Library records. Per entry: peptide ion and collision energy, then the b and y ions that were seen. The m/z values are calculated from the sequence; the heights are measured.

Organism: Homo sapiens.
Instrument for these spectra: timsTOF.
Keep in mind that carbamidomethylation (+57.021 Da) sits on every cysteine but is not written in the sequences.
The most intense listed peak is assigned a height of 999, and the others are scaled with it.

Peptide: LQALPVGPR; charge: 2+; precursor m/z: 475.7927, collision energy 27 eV
242.150	100	b2
313.187	238	b3
329.193	52	y3
426.271	137	b4
428.262	148	y4
525.314	999	y5
638.398	117	y6
709.436	773	y7
837.494	77	y8

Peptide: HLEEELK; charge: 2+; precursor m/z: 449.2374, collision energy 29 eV
251.150	112	b2
260.197	304	y2
380.193	364	b3
389.239	112	y3
509.235	999	b4
518.282	285	y4
638.278	994	b5
647.325	476	y5
751.362	137	b6
760.409	97	y6

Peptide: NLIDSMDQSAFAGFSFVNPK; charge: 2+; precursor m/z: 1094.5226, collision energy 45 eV
244.166	564	y2
341.218	412	b3
358.208	999	y3
456.245	404	b4
543.277	397	b5
604.345	572	y5
674.318	427	b6
691.377	450	y6
789.345	640	b7
838.446	290	y7
895.467	610	y8
917.403	435	b8
966.504	717	y9
1004.435	351	b9
1075.472	503	b10
1113.573	442	y10
1184.610	640	y11
1222.541	435	b11
1271.642	252	y12
1293.578	450	b12
1350.599	229	b13
1399.700	359	y13

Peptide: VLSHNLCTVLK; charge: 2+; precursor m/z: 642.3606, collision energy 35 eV
260.197	571	y2
437.251	428	b4
460.313	205	y4
551.294	354	b5
620.344	999	y5
664.378	354	b6
733.428	254	y6
824.408	199	b7
847.471	583	y7
925.456	440	b8
984.530	658	y8
1024.524	496	b9
1071.562	949	y9
1137.609	279	b10
1184.646	310	y10

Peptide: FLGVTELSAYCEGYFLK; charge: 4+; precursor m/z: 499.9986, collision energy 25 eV
619.282	999	y10++
627.350	477	y5
675.824	953	y11++
740.345	834	y12++

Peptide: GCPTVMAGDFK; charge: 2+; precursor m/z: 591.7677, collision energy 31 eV
294.181	172	y2
409.208	223	y3
416.160	163	b4
466.230	290	y4
515.228	165	b5
537.267	201	y5
646.269	83	b6
668.307	408	y6
767.376	269	y7
868.423	569	y8
965.476	999	y9
1036.423	161	b10